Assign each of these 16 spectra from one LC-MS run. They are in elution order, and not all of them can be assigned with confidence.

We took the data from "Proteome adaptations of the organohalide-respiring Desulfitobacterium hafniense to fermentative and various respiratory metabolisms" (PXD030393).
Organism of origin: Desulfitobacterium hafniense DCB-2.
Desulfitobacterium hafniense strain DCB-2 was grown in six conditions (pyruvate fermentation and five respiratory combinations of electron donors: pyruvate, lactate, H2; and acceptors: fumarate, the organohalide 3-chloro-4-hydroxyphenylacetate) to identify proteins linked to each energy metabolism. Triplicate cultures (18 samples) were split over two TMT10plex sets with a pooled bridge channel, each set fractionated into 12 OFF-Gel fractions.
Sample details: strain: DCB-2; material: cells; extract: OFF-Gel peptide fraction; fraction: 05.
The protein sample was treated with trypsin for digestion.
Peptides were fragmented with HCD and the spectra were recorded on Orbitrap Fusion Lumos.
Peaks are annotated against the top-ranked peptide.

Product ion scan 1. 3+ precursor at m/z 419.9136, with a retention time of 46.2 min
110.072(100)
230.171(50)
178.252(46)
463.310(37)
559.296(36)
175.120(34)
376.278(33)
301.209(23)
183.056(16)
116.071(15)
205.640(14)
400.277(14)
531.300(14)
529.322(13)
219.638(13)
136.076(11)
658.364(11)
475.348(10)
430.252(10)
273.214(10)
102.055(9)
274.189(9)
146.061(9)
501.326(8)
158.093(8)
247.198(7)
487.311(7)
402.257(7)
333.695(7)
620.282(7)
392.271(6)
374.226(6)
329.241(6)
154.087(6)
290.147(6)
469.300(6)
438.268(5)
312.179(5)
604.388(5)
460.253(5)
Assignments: {"102.06": "E immonium", "110.07": "H immonium", "219.64": "b2++", "230.17": "tag ion", "273.21": "a1", "301.21": "b1", "376.28": "y1", "438.27": "b2", "475.35": "y2", "604.39": "y3"}
Rank 1: [TMT6plex]-AHTDEVK[TMT6plex]
Certainty: 60%
Runners-up: n/a

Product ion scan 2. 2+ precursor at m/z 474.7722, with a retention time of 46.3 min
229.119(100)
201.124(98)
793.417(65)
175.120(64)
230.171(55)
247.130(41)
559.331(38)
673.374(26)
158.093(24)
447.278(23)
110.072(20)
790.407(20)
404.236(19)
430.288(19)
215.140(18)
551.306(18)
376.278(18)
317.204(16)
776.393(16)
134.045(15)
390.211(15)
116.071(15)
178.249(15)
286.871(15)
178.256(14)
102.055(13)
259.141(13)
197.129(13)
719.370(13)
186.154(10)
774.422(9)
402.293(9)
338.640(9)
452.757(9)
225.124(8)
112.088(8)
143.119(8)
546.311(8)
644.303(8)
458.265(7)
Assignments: no ion series assigned
Rank 1: unidentified

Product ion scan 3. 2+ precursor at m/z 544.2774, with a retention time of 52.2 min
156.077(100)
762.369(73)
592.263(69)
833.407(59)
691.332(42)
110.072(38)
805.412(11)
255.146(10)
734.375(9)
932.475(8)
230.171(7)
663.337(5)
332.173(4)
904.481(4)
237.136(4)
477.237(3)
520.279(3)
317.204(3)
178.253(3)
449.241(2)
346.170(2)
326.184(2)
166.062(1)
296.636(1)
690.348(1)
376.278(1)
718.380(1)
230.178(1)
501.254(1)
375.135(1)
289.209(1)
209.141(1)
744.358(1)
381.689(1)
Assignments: no ion series assigned
Rank 1: none found

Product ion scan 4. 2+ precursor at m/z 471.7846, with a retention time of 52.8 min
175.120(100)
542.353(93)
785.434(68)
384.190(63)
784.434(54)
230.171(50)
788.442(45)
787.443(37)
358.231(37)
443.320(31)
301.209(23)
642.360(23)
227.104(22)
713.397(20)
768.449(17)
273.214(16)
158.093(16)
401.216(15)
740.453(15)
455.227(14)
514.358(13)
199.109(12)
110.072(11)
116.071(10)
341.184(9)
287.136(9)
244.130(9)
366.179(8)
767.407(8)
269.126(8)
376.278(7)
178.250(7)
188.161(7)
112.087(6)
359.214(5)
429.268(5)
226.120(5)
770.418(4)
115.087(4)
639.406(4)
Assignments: {"112.09": "R-NH3 immonium", "158.09": "y1-NH3", "175.12": "y1", "199.11": "int. PE-CO", "227.10": "int. PE", "230.17": "tag ion", "273.21": "a1", "287.14": "y2-NH3", "301.21": "b1", "358.23": "b2", "384.19": "y3-NH3", "401.22": "y3", "443.32": "a3", "455.23": "y4-NH3", "514.36": "a4", "542.35": "b4", "639.41": "b5", "642.36": "y6", "740.45": "a6", "768.45": "b6"}
Rank 1: [TMT6plex]-AGIAPER
Certainty: 45%
Runners-up: n/a

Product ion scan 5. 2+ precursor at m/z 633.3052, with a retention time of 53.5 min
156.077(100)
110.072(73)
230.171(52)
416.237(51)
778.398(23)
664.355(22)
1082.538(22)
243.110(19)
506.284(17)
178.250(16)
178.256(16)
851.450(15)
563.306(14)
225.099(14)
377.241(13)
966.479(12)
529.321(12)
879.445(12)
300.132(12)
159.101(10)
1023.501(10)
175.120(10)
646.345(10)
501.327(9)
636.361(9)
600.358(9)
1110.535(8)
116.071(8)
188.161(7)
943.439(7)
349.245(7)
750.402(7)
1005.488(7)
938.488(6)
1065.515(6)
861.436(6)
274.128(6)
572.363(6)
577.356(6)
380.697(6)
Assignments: no ion series assigned
Rank 1: unknown

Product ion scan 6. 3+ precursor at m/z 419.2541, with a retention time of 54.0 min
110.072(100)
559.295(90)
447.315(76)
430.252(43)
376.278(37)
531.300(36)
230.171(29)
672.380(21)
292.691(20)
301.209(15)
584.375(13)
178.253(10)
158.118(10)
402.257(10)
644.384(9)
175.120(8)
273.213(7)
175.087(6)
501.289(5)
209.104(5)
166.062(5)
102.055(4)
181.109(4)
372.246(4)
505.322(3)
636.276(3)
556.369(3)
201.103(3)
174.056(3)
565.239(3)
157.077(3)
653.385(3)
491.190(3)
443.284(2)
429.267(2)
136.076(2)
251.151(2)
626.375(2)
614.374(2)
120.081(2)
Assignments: {"102.06": "E immonium", "110.07": "H immonium", "181.11": "int. HA-CO", "209.10": "int. HA", "230.17": "tag ion", "273.21": "a1", "292.69": "y3++", "301.21": "b1", "376.28": "y1", "402.26": "a2", "430.25": "b2", "447.32": "y2", "584.38": "y3", "644.38": "a4", "672.38": "b4"}
Rank 1: [TMT6plex]-AEIEHAK[TMT6plex]
Certainty: 70%
Runners-up: n/a

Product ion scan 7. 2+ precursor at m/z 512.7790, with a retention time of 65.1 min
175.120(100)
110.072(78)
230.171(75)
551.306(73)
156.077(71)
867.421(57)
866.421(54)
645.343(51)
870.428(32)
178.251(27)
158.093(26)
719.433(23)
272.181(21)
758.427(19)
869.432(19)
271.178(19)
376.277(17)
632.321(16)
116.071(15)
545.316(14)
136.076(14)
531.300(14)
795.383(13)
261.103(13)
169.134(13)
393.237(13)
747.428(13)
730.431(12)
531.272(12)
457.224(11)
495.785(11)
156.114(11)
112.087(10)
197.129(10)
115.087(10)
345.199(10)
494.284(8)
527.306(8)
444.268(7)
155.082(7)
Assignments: no ion series assigned
Rank 1: no confident match

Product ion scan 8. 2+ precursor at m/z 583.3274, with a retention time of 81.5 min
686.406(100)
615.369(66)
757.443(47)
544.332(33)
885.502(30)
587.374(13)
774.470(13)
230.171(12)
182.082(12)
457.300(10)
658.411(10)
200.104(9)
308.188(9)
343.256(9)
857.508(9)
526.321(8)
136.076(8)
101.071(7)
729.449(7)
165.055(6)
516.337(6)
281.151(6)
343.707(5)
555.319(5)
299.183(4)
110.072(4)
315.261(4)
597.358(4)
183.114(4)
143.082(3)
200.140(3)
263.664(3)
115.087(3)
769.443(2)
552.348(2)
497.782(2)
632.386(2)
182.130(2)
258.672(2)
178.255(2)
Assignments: no ion series assigned
Rank 1: unassigned

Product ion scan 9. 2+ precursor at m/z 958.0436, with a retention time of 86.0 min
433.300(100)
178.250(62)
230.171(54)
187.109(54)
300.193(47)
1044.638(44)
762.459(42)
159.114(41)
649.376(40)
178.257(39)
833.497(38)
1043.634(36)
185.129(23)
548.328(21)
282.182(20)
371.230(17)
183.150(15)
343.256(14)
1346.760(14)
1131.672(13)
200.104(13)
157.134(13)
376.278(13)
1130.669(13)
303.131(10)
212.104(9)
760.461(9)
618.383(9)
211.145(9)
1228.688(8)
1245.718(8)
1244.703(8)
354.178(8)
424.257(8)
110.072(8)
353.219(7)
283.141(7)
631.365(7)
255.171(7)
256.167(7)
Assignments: no ion series assigned
Rank 1: no peptide assigned

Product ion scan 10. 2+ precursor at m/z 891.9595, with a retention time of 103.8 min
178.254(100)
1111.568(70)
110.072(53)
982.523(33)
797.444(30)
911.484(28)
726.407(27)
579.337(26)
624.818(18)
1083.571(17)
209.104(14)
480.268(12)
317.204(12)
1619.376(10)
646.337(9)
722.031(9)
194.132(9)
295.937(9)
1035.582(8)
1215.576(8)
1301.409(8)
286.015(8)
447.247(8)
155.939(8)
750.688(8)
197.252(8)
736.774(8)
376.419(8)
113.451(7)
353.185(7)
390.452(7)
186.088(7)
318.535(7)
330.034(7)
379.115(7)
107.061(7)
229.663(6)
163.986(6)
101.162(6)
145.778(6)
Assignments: no ion series assigned
Rank 1: unassigned

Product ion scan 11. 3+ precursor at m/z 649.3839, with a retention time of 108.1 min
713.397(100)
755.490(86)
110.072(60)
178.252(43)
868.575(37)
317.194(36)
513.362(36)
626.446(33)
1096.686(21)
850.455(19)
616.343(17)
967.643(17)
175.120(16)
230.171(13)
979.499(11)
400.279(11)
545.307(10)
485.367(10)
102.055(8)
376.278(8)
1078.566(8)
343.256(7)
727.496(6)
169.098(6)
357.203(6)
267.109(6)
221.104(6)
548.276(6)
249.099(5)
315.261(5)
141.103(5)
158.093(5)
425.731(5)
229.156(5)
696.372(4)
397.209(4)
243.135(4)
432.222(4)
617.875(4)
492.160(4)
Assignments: no ion series assigned
Rank 1: unassigned

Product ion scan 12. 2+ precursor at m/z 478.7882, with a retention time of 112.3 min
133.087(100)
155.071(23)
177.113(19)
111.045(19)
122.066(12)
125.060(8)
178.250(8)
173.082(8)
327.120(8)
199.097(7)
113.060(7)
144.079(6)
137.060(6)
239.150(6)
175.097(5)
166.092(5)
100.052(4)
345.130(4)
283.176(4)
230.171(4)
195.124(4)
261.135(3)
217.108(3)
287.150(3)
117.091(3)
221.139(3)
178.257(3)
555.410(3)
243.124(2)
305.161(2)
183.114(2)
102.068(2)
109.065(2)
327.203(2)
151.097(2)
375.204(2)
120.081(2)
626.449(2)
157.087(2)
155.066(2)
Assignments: no ion series assigned
Rank 1: not identified

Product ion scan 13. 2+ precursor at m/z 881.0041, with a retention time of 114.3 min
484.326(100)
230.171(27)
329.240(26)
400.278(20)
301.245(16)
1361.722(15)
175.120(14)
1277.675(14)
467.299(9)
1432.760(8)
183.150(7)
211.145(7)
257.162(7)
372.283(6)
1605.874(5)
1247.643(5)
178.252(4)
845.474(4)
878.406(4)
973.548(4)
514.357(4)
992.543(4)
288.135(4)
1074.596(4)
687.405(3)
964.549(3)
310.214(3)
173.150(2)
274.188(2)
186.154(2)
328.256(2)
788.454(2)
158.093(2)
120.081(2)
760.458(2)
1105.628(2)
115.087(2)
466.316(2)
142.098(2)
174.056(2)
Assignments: no ion series assigned
Rank 1: unidentified

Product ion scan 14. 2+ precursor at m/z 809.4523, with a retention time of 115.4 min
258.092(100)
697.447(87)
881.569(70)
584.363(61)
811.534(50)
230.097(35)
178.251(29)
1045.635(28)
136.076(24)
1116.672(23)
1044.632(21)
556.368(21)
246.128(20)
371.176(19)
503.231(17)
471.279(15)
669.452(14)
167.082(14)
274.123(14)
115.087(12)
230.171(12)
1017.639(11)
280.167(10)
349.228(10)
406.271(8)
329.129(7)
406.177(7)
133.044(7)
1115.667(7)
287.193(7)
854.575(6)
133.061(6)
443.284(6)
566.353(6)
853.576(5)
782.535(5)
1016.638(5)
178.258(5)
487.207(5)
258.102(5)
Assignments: no ion series assigned
Rank 1: none found

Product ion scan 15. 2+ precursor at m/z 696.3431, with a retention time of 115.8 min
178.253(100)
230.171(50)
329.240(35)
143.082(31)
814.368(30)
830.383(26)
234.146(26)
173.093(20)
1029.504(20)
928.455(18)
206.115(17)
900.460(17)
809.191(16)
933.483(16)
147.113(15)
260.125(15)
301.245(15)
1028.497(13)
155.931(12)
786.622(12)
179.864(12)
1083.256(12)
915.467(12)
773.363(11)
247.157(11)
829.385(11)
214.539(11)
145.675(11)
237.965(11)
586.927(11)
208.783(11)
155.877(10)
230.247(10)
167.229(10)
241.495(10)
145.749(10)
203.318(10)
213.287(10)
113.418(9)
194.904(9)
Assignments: no ion series assigned
Rank 1: no peptide assigned

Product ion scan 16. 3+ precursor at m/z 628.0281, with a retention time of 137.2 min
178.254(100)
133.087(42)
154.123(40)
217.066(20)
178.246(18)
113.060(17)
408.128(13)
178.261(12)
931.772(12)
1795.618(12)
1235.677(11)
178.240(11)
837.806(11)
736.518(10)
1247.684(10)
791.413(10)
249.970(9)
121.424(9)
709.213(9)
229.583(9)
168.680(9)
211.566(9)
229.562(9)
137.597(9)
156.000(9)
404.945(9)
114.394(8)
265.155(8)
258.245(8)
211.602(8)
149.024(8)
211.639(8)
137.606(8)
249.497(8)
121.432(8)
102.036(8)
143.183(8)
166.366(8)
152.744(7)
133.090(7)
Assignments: no ion series assigned
Rank 1: no peptide assigned